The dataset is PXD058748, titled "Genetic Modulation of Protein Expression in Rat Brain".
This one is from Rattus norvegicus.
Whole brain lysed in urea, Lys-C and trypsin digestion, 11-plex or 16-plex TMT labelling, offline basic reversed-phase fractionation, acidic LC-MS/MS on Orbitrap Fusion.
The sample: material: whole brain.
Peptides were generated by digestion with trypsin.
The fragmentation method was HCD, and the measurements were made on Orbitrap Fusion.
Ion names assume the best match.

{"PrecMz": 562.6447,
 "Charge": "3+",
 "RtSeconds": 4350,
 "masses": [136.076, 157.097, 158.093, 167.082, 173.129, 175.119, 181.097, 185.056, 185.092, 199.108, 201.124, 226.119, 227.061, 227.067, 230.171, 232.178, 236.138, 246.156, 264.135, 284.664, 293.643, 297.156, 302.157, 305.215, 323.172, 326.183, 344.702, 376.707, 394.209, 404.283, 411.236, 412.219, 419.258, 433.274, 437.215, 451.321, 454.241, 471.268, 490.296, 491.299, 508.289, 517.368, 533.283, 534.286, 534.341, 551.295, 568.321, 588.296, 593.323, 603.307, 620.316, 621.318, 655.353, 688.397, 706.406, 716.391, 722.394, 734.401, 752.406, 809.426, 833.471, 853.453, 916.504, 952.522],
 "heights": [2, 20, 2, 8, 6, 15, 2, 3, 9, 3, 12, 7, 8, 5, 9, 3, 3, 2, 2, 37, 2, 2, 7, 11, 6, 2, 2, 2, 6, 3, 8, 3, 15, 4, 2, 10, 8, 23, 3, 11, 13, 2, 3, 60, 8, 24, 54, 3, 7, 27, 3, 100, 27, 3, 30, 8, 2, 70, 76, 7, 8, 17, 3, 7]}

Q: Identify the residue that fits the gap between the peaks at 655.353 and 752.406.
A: The spacing comes out at 97.053. That corresponds to proline (P), residue mass 97.053.

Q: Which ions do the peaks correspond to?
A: 175.12 is y1 | 246.16 is y2 | 471.27 is y4 | 236.14 is y4^2 | 568.32 is y5 | 284.66 is y5^2 | 655.35 is y6 | 752.41 is y7 | 376.71 is y7^2 | 853.45 is y8 | 952.52 is y9 | 419.26 is b1 | 534.29 is b2 | 621.32 is b3 | 734.40 is b4 | 833.47 is b5 | 158.09 is y1-17 | 454.24 is y4-17 | 551.30 is y5-17 | 603.31 is b3-18 | 716.39 is b4-18 | 916.50 is b6-18 | 593.32 is a3 | 706.41 is a4 | 157.10 is PS-28 internal | 167.08 is PS-18 internal | 173.13 is SI-28 internal | 181.10 is TP-18 internal | 185.09 is PS internal | 199.11 is TP internal | 201.12 is SI internal | 226.12 is PQ internal | 297.16 is PQA internal | 323.17 is PPQ internal | 394.21 is PPQA internal | 305.22 is tag ion

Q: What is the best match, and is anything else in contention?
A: (tmtpro)-NDSIVTPSPPQAR
Estimated confidence: 99%

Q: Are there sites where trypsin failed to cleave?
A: There are none.

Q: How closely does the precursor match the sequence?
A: The calculated value is m/z 562.6429, and the resulting error is +3.2 ppm.

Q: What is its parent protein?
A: Mitochondrial fission factor (Mff, A0A0G2K8F3), residues 170 to 182.